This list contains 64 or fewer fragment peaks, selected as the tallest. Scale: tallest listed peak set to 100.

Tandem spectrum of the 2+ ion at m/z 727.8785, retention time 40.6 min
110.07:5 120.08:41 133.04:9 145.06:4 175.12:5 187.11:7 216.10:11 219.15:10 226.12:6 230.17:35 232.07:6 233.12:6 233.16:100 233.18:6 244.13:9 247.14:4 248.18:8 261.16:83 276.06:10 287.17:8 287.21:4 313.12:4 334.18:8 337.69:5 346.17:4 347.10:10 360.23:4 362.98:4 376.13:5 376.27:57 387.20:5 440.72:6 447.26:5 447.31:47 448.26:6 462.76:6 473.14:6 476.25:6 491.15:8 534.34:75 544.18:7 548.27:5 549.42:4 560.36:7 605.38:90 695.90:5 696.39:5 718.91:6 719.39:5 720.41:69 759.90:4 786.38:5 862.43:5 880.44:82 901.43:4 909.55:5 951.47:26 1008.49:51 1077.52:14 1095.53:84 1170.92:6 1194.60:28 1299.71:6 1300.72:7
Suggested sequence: LFVSGAC(cam)DASAK(tmt) - 99%
PTMs: carbamidomethylation on C7 and a TMT 6/10/11-plex tag on K12
Molecular formula: C60[13C]4H104N15[15N]O20S
Error: -0.9 ppm
Explained intensity: 85%
Bond coverage: 10 of 11
Precursor neutral mass: 1453.742 Da
Residues the ladder does not order: L1-F2
Ions assigned:
376.27 → y1
447.31 → y2
534.34 → y3
605.38 → y4
720.41 → y5
880.44 → y6
440.72 → y6++
951.47 → y7
1008.49 → y8
1095.53 → y9
548.27 → y9++
1194.60 → y10
261.16 → b2
360.23 → b3
447.26 → b4
862.43 → y6-H2O
1077.52 → y9-H2O
233.16 → a2
145.06 → internal-SG
187.11 → internal-VS
216.10 → internal-SGA
219.15 → internal-FV-CO
226.12 → internal-VSG-H2O
232.07 → internal-AC(cam)
244.13 → internal-VSG
247.14 → internal-FV
276.06 → internal-C(cam)D
334.18 → internal-FVS
347.10 → internal-AC(cam)D
376.13 → internal-SGAC(cam)
120.08 → imm. F
133.04 → imm. C(cam)
230.17 → intact tag

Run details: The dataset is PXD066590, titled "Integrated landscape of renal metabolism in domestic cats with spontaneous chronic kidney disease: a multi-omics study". In terms of species, the sample is from Felis catus. The sample: material: kidney cortex. Proteolysis was carried out with trypsin. The instrument used was Orbitrap Fusion Lumos.